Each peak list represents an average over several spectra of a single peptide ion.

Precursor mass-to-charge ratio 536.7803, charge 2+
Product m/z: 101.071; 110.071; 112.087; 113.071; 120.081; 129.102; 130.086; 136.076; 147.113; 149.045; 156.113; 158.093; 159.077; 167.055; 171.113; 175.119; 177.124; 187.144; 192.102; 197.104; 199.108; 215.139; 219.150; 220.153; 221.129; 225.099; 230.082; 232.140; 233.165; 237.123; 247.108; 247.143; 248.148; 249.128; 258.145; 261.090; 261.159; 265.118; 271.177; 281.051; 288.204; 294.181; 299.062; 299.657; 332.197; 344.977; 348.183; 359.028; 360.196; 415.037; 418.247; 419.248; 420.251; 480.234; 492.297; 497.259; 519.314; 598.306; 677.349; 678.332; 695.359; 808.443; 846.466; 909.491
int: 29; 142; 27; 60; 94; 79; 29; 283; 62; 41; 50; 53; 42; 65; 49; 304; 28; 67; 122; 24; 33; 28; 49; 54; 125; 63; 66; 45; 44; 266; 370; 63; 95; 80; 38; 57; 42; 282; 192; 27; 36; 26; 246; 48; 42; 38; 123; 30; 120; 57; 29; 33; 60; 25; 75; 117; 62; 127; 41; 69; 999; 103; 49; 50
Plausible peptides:
1) YTIPTHQGR	near certain
PTMs: none | Molecular formula: C47H73N15O14 | Calculated mass: 1071.5461 Da | Matched intensity: 61% | Protein: Tryptophanase (tnaA, P0A853) | Location: 95-103 | Organism: Escherichia coli | Order not shown by the fragments: none
Annotated peaks:
  101.071 Imm-Q
  110.071 Imm-H
  112.087 Imm-R-NH3
  136.076 Imm-Y
  158.093 y1-NH3
  171.113 int(PT-CO)
  175.119 y1
  187.144 int(TI-CO)
  199.108 int(PT)
  215.139 int(TI)
  232.140 y2
  237.123 a2
  247.108 b2-H2O
  265.118 b2
  299.657 y5^2
  348.183 y6^2
  360.196 y3
  480.234 y4-NH3
  497.259 y4
  598.306 y5
  677.349 y6-H2O
  678.332 y6-NH3
  695.359 y6
  808.443 y7
  909.491 y8

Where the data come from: Derived from Escherichia coli. Fragmented by HCD.